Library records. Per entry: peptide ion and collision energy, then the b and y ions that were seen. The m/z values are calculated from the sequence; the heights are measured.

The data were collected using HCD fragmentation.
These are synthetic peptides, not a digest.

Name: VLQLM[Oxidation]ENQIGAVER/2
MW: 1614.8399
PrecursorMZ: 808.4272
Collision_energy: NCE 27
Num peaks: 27
175.12 15 y1
213.16 27 b2
304.16 34 y2
341.22 77 b3
403.23 30 y3
454.30 17 b4
474.27 18 y4
531.29 100 y5
581.78 5 y10(2+)
601.34 12 b5
638.32 13 y11(2+)
644.37 37 y6
702.35 32 y12(2+)
730.38 7 b6
758.89 13 y13(2+)
772.43 18 y7
844.42 5 b7
886.47 30 y8
972.48 10 b8
1015.52 41 y9
1085.57 10 b9
1142.59 2 b10
1162.55 49 y10
1213.62 3 b11
1275.64 41 y11
1312.69 2 b12
1403.69 9 y12

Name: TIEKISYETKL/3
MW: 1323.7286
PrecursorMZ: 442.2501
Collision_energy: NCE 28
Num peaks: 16
132.10 14 y1
215.14 74 b2
260.20 36 y2
327.18 6 y5(2+)
361.24 51 y3
472.28 27 b4
490.29 29 y4
491.28 43 y8(2+)
555.81 97 y9(2+)
597.32 6 b10(2+)
612.35 40 y10(2+)
653.35 38 y5
740.38 100 y6
835.46 10 b7
853.47 86 y7
981.56 12 y8

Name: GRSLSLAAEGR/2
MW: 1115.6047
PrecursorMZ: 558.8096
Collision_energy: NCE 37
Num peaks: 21
175.12 31 y1
214.13 18 b2
232.14 100 y2
301.16 8 b3
343.20 5 b7(2+)
361.18 6 y3
378.72 1 b8(2+)
414.25 2 b4
432.22 19 y4
501.28 8 b5
503.26 36 y5
530.30 5 y10(2+)
614.36 16 b6
616.34 28 y6
685.40 33 b7
703.37 69 y7
756.44 29 b8
816.46 27 y8
885.48 66 b9
903.49 74 y9
942.50 13 b10

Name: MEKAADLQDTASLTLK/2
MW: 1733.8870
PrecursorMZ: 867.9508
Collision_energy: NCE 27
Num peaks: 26
147.11 15 y1
260.20 16 y2
261.09 10 b2
361.24 12 y3
389.19 18 b3
460.22 29 b4
474.33 5 y4
531.26 24 b5
561.36 14 y5
632.40 6 y6
646.29 23 b6
733.45 17 y7
737.91 100 y14(2+)
759.37 16 b7
794.90 5 b15(2+)
802.43 22 y15(2+)
848.47 19 y8
976.53 30 y9
1002.46 9 b9
1089.61 46 y10
1103.50 5 b10
1174.54 5 b11
1204.64 61 y11
1275.68 62 y12
1346.72 70 y13
1474.81 9 y14

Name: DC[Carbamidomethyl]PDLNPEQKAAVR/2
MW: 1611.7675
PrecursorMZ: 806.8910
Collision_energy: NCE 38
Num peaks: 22
175.12 17 y1
274.19 4 y2
276.06 31 b2
345.22 7 y3
373.12 6 b3
416.26 12 y4
449.76 13 y8(2+)
488.14 6 b4
506.78 3 y9(2+)
544.36 8 y5
563.32 2 y10(2+)
601.23 4 b5
620.84 2 y11(2+)
669.36 8 y12(2+)
672.42 15 y6
749.38 2 y13(2+)
801.46 7 y7
898.51 100 y8
1012.55 35 y9
1125.64 16 y10
1240.66 10 y11
1337.72 26 y12

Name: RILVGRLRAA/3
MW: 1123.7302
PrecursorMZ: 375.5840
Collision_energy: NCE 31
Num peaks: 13
161.09 8 y2
270.19 43 b2
317.19 7 y3
348.24 23 b6(2+)
371.74 9 y7(2+)
383.28 100 b3
404.78 9 b7(2+)
428.28 42 y8(2+)
430.28 30 y4
482.34 10 b4
484.82 55 y9(2+)
539.37 9 b5
855.55 4 y8

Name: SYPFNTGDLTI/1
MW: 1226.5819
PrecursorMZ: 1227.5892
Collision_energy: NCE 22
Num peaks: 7
619.33 7 y6
710.31 5 b6
733.37 6 y7
882.36 7 b8
977.49 100 y9
995.45 22 b9
1096.49 18 b10

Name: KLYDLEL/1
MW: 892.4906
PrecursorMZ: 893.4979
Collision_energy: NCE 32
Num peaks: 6
242.19 20 b2
261.14 14 y2
405.25 75 b3
520.28 96 b4
633.36 100 b5
762.40 98 b6

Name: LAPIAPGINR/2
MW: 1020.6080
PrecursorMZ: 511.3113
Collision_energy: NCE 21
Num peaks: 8
185.13 2 b2
282.18 3 b3
419.25 100 y8(2+)
454.77 2 y9(2+)
466.30 3 b5
556.32 8 y5
627.36 5 y6
837.49 3 y8

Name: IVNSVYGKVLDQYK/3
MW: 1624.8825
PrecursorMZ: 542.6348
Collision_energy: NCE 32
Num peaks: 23
147.11 13 y1
213.16 34 b2
310.18 16 y2
327.20 3 b3
438.23 20 y3
447.26 2 y7(2+)
475.77 7 y8(2+)
513.30 4 b5
553.26 19 y4
557.30 29 y9(2+)
606.83 16 y10(2+)
650.35 30 y11(2+)
666.35 27 y5
676.37 7 b6
707.37 100 y12(2+)
756.91 47 y13(2+)
765.41 33 y6
861.48 4 b8
893.51 9 y7
950.53 51 y8
1113.59 64 y9
1212.66 9 y10
1299.69 4 y11

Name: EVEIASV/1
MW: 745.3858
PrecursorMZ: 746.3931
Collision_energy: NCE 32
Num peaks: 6
205.12 17 y2
229.12 38 b2
276.16 5 y3
358.16 100 b3
471.24 18 b4
542.28 7 b5

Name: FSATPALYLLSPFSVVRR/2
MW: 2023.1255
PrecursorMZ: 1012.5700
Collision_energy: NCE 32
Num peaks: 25
175.12 56 y1
235.11 12 b2
306.14 9 b3
331.22 3 y2
407.19 18 b4
575.28 5 b6
587.36 4 y10(2+)
668.89 13 y11(2+)
688.37 8 b7
725.43 5 y12(2+)
809.48 100 y14(2+)
851.43 9 b8
860.00 19 y15(2+)
860.51 38 y7
895.52 22 y16(2+)
939.04 10 y17(2+)
947.54 19 y8
964.51 4 b9
1060.63 18 y9
1173.71 15 y10
1336.77 14 y11
1449.86 7 y12
1520.89 7 y13
1617.95 21 y14
1850.02 11 b17